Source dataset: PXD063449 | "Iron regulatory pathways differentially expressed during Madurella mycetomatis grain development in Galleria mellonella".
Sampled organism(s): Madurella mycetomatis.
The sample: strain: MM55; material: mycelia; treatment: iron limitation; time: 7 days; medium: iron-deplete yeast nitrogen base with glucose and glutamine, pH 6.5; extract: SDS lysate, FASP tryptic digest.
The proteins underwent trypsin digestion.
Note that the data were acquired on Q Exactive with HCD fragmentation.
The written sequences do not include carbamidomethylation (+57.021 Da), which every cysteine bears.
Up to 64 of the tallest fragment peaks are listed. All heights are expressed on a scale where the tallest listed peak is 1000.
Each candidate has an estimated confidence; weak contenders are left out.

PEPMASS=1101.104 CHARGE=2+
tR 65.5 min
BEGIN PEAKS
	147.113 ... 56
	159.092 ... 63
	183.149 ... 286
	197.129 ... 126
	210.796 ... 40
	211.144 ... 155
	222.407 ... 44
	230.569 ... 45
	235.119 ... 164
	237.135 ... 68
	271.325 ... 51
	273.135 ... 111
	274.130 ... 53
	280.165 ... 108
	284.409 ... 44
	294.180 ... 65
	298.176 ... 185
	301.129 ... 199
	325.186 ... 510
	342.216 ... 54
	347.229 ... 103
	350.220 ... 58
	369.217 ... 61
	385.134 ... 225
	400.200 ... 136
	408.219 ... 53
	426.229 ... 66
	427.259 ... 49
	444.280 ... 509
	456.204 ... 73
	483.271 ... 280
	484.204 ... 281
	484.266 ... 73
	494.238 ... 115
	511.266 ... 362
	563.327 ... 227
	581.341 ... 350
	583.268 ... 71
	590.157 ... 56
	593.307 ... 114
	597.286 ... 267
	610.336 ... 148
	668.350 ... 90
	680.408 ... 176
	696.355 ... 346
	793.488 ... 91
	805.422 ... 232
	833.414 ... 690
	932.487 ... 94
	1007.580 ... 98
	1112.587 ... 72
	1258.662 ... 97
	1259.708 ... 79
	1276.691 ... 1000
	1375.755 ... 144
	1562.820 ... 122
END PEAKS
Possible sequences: {"ITTPINWVPGDDVIVHPSIK": "90%"}
Modified residues: none
Intensity explained: 56%
Cleavages seen: 9 of 19
Source protein: Mitochondrial peroxiredoxin PRX1 (MMYC01_202536, A0A175W8P5)
Neutral mass: 2200.193 Da
Stretches of unproven order: I1-W7, P9-D11, D12-V13, S18-I19
Identified fragments:
1276.691 y12
325.186 int PIN
444.280 y4
511.266 int PINW
581.341 y5
484.204 int PGDDV
597.286 int PGDDVI
563.327 y5-H2O
385.134 int PGDD
298.176 b3-H2O
680.408 y6
610.336 int PINWV
1375.755 y13
400.200 int NWV
197.129 b2-H2O
347.229 y3
1007.580 y9
1258.662 y12-H2O
793.488 y7
159.092 W immonium
350.220 int IVH
147.113 y1
427.259 y4-NH3